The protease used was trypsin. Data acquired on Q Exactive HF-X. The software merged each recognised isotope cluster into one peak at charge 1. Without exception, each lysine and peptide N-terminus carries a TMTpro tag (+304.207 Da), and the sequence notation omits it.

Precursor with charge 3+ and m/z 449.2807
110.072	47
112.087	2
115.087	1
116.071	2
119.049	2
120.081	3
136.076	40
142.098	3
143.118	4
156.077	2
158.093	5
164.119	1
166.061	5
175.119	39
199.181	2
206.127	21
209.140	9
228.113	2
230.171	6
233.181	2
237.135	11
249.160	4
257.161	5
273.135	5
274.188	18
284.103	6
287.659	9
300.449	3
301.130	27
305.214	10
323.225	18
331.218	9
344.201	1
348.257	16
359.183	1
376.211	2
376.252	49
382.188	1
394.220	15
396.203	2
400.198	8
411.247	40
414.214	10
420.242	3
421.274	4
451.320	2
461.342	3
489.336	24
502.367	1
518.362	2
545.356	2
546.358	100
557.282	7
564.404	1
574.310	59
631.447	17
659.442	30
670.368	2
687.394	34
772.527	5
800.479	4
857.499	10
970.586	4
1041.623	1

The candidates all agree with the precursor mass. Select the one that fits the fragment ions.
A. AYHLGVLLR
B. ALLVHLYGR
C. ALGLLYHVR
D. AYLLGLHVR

C

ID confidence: 99%
Assignments: 110.072 -> imm(H); 112.087 -> imm(R-NH3); 136.076 -> imm(Y); 158.093 -> y1-NH3; 175.119 -> y1; 206.127 -> y3++; 209.140 -> int(HV-CO); 237.135 -> int(HV); 257.161 -> y2-NH3; 273.135 -> int(YH-CO); 274.188 -> y2; 287.659 -> y4++; 301.130 -> int(YH); 305.214 -> cleaved tag; 344.201 -> y5++; 348.257 -> a1; 376.252 -> b1; 394.220 -> y3-NH3; 400.198 -> int(YHV); 411.247 -> y3; 414.214 -> int(LYH); 461.342 -> a2; 489.336 -> b2; 518.362 -> a3; 546.358 -> b3; 557.282 -> y4-NH3; 574.310 -> y4; 631.447 -> a4; 659.442 -> b4; 670.368 -> y5-NH3; 687.394 -> y5; 772.527 -> b5; 800.479 -> y6; 857.499 -> y7; 970.586 -> y8